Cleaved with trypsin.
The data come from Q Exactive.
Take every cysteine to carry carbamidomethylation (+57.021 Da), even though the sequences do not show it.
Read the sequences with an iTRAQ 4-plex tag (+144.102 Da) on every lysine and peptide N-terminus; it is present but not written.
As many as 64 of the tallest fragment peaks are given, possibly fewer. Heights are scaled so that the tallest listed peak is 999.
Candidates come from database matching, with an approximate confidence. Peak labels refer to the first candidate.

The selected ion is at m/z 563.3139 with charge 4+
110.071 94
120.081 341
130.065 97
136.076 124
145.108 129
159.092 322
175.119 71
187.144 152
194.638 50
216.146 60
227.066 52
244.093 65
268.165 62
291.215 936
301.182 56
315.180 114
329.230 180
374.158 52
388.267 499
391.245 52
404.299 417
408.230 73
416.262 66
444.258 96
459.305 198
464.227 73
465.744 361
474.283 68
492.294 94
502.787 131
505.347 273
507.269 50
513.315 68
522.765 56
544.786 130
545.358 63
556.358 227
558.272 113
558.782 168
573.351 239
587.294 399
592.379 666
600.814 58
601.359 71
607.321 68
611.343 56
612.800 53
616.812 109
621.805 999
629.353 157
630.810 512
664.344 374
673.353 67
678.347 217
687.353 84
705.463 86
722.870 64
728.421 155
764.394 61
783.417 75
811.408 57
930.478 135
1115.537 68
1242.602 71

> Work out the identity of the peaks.
imm. H 110.07 | imm. F 120.08 | cleaved tag 145.11 | imm. W 159.09 | y1 291.22 | b4++ 315.18 | b2 391.25 | y2 404.30 | b6++ 408.23 | b7++ 465.74 | b3-H2O 474.28 | b3 492.29 | y3 505.35 | b8++ 558.78 | b9++ 587.29 | y4 592.38 | a4 601.36 | b4-H2O 611.34 | b10-H2O++ 621.81 | b4 629.35 | b10++ 630.81 | b11-H2O++ 678.35 | b11++ 687.35 | y5 705.46 | b12++ 722.87 | b5 728.42 | b13-H2O++ 764.39 | b7 930.48 | b10-H2O 1242.60

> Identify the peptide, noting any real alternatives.
FVTHVSDWGSLATISTIK
Confidence: 99%
Lower-ranked matches: nothing close

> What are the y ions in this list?
y1, y2, y3, y4 and y5.

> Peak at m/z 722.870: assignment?
At m/z 722.870 the ion is b12++, which denotes the first 12 residues (FVTHVSDWGSLA), charge 2+.